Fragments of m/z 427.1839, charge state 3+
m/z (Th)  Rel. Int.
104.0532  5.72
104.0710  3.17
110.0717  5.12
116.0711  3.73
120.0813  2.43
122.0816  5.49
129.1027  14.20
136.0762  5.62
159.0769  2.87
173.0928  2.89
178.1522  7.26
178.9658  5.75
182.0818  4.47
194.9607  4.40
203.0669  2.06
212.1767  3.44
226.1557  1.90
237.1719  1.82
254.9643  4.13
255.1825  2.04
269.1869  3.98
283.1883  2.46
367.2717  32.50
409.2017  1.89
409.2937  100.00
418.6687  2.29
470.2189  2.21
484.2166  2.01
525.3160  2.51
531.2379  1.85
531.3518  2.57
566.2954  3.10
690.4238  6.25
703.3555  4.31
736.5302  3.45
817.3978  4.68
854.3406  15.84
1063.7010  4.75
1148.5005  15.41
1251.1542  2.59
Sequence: MSDENHRDIY
How sure: very strong, 99%
Formula: C52H78N16O20S; Calculated monoisotopic mass: 1278.5299 Da; Matched intensity: 17%; Bond coverage: 6 of 9; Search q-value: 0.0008; Taxon: Homo sapiens; Precursor neutral mass: 1278.530 Da
Interpreted peaks: 104.0532 -> immonium M; 110.0717 -> immonium H; 136.0762 -> immonium Y; 182.0818 -> y1; 409.2017 -> y6^2+; 531.2379 -> y8^2+; 566.2954 -> y4; 703.3555 -> y5; 817.3978 -> y6; 1148.5005 -> y9

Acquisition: The sample was obtained from Homo sapiens. The sample: strain: HCT116; material: colon cancer cells. Protease digestion: not performed. The spectra were recorded on Orbitrap Fusion Lumos.